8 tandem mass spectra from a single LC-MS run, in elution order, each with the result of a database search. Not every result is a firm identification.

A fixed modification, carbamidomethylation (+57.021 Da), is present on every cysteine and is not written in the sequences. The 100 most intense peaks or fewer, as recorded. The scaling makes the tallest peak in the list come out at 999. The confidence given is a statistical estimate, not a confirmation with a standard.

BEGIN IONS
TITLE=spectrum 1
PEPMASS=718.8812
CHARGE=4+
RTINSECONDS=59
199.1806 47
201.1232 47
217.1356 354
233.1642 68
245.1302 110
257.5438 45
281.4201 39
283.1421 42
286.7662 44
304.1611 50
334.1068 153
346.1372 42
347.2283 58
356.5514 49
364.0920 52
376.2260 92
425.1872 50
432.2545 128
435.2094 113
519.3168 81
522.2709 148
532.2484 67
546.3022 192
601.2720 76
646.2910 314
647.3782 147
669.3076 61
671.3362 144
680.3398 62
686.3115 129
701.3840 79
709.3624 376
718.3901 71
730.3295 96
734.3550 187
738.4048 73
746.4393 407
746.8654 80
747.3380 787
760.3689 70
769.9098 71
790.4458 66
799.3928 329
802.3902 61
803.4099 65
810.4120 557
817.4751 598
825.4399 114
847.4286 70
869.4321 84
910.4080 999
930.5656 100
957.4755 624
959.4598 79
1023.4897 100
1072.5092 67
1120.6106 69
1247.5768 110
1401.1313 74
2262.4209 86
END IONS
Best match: MLSEFLLANPHVLLISAIYTNNNER (strong, 90%)
Modifications: none
Chemical formula: C129H206N34O38S
Mass error: +0.1 ppm
Share of listed intensity explained: 30%
Interpreted peaks: 304.16 y2; 532.25 y4; 646.29 y5; 747.34 y6; 910.41 y7; 1023.49 y8; 245.13 b2; 217.14 a2; 283.14 internal ANP

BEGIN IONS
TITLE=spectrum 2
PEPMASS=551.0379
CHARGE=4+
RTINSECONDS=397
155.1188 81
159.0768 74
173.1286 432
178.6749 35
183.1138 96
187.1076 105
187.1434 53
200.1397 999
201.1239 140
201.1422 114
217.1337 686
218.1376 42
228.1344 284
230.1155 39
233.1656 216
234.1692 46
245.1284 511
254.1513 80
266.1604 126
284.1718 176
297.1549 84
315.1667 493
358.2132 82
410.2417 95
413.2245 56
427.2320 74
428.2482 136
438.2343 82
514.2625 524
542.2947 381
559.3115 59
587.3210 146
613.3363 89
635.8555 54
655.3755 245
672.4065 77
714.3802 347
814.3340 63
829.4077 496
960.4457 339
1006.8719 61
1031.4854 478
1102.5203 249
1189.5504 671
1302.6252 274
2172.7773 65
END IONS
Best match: NISLNIPFISAAMDTVTEHK (very strong, 99%)
Modifications: none
Chemical formula: C97H157N25O31S
Mass error: +1.2 ppm
Share of listed intensity explained: 88%
Interpreted peaks: 284.17 y2; 514.26 y4; 613.34 y5; 714.38 y6; 829.41 y7; 960.45 y8; 1031.49 y9; 1102.52 y10; 1189.55 y11; 1302.63 y12; 228.13 b2; 315.17 b3; 428.25 b4; 542.29 b5; 655.38 b6; 266.16 y2-H2O; 297.15 b3-H2O; 410.24 b4-H2O; 200.14 a2; 159.08 internal SA; 173.13 internal IS-CO; 183.11 internal IS-H2O; 201.12 internal IS; 217.13 internal PF-CO; 230.12 internal SAA; 245.13 internal PF; 358.21 internal IPF; 587.32 internal PFISAA; 201.14 a2 isotope; 218.14 internal PF-CO isotope

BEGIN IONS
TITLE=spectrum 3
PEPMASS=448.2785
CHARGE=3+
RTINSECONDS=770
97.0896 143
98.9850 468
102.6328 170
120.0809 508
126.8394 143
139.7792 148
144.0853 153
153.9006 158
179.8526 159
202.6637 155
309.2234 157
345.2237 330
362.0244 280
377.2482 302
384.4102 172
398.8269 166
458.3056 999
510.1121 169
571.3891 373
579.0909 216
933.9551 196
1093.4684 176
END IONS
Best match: AFNVLNILIAVR (strong, 90%)
Modifications: none
Chemical formula: C63H107N17O15
Mass error: +0.3 ppm
Share of listed intensity explained: 38%
Interpreted peaks: 345.22 y3; 458.31 y4; 571.39 y5; 120.08 imm(F)

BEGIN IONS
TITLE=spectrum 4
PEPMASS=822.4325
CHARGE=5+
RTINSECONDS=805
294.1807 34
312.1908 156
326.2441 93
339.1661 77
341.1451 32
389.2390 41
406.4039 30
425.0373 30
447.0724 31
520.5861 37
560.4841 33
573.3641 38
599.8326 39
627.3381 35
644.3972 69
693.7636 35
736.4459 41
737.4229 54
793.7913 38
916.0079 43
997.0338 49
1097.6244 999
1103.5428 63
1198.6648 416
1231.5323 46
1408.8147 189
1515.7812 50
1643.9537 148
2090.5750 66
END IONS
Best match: VILINSNPATVMTDPEFSHQTYIQPITPENIAAIIEK (weak, 60%)
Interpreted peaks: 389.24 y3; 573.36 y5; 644.40 y6; 1097.62 y10; 1198.66 y11; 599.83 y11++; 1408.81 y13; 326.24 b3; 736.45 b7-H2O; 737.42 b7-NH3; 294.18 internal PIT-H2O; 312.19 internal PIT; 341.15 internal PEN

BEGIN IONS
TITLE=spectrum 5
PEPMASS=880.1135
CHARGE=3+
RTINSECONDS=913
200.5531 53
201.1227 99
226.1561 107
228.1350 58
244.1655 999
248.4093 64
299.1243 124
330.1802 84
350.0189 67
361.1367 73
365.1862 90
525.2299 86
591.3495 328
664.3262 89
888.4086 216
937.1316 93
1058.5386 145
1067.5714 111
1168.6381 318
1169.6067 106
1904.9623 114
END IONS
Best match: TGSDELGLDLGGLNQTDTFISFIPK (strong, 90%)
Modifications: none
Chemical formula: C117H184N28O41
Mass error: +0.5 ppm
Share of listed intensity explained: 67%
Interpreted peaks: 244.17 y2; 591.35 y5; 1067.57 y9; 1168.64 y10; 361.14 b4; 888.41 b9; 226.16 y2-H2O; 201.12 internal IS; 228.14 internal LN

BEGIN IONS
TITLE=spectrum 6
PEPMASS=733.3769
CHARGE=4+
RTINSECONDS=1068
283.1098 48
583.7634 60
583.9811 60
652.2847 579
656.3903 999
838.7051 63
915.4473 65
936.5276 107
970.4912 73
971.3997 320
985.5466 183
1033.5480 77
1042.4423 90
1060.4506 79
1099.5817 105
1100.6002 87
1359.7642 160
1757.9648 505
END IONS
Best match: HDWVNYSSAIGLEVFLNTLDPHFKK (strong, 90%)
Modifications: none
Chemical formula: C137H200N34O38
Mass error: +0.8 ppm
Share of listed intensity explained: 78%
Interpreted peaks: 656.39 y5; 985.55 y8; 1099.58 y9; 1757.96 y15; 652.28 b5; 1060.45 b9; 971.40 b8-H2O; 1042.44 b9-H2O

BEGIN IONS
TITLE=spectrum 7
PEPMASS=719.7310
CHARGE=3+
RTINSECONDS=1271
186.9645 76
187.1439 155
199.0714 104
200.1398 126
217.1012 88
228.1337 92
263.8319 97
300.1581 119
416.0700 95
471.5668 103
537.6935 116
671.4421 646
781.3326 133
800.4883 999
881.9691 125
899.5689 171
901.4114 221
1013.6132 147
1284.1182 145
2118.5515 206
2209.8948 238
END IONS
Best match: SSSENLSVGLGLNVEGLLGALK (weak, 60%)
Interpreted peaks: 671.44 y7; 800.49 y8; 899.57 y9; 1013.61 y10; 200.14 internal NL-CO; 228.13 internal NL; 300.16 internal EGL

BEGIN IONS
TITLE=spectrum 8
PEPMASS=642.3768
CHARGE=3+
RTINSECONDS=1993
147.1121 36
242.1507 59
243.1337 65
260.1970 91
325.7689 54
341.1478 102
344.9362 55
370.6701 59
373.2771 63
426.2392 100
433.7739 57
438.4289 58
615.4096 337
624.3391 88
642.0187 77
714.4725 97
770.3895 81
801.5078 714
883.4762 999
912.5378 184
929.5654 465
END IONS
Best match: MKPQDIGIIQSVLEIIK (very strong, 99%)
Modifications: none
Chemical formula: C87H153N21O25S
Mass error: +1.0 ppm
Share of listed intensity explained: 88%
Interpreted peaks: 147.11 y1; 260.20 y2; 373.28 y3; 615.41 y5; 714.47 y6; 801.51 y7; 929.57 y8; 243.13 b4++; 770.39 b7; 883.48 b8; 912.54 y8-NH3; 242.15 internal IQ; 341.15 internal PQD; 624.34 internal PQDIGI

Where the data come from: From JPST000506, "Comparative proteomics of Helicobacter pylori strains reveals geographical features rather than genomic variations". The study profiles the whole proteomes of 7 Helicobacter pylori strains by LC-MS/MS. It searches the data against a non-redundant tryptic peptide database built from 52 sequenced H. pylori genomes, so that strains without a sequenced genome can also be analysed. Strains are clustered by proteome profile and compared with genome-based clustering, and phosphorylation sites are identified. Recorded for this sample: organism: Helicobacter pylori. Proteolysis was carried out with trypsin.